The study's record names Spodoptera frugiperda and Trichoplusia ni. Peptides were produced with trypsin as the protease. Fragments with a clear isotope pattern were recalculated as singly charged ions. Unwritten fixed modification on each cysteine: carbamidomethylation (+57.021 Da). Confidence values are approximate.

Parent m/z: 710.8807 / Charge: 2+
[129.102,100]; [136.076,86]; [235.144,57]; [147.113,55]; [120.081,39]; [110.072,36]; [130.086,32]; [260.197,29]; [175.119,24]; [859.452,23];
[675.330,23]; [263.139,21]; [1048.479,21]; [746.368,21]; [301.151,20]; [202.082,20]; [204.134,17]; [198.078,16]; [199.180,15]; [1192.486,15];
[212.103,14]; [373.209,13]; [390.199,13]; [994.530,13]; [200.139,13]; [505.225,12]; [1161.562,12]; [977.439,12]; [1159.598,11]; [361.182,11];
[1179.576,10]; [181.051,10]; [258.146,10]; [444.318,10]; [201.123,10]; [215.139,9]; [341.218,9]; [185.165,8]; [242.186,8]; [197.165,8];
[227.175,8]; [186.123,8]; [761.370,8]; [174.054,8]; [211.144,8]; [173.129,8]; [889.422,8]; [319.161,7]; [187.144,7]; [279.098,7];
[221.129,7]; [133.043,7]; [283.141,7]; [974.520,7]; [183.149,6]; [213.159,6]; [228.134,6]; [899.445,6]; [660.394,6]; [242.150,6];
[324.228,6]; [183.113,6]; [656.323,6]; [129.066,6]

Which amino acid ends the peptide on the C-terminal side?
Lysine (K).

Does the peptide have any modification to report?
Negative.

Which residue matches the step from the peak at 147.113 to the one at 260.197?
gap=113.084; residue=leucine or isoleucine (L/I); residue mass=113.084

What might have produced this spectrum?
1) KLDMCITDAIIK | 0.99

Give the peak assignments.
y1-H2O 129.10
y1-NH3 130.09
C(cam) immonium 133.04
y1 147.11
b2 242.19
y2 260.20
y4 444.32
y6 660.39
b6 761.37
b8 977.44
b9 1048.48
b10 1161.56
y10 1179.58

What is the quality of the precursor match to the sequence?
The expected m/z is 710.8806, making the error +0.2 ppm.

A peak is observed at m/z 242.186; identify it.
Ion b2 is the peak at m/z 242.186: the first 2 residues (KL), charge 1+.